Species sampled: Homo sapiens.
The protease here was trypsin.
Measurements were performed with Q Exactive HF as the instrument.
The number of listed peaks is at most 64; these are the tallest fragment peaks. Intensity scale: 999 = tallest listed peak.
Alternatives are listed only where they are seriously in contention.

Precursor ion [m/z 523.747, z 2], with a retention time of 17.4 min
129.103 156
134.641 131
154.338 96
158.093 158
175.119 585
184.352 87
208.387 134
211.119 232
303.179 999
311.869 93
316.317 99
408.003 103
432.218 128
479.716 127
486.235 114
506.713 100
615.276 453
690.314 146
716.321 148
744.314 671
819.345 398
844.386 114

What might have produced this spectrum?
AREEEEQR
Conf.: 0.99
Lower-ranked matches: none in contention

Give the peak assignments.
y1-17 = 158.093; y1 = 175.119; b2-17 = 211.119; y2 = 303.179; y3 = 432.218; y7-17^2+ = 479.716; b4 = 486.235; b5 = 615.276; y5 = 690.314; a6 = 716.321; b6 = 744.314; y6 = 819.345

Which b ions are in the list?
b4, b5 and b6.

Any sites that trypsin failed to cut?
Yes, 1; the enzyme did not cut after R2.

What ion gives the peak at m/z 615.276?
m/z 615.276 represents b5, namely the first 5 residues (AREEE), charge 1+.

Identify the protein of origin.
Nexilin (NEXN, Q0ZGT2), residues 523 to 530.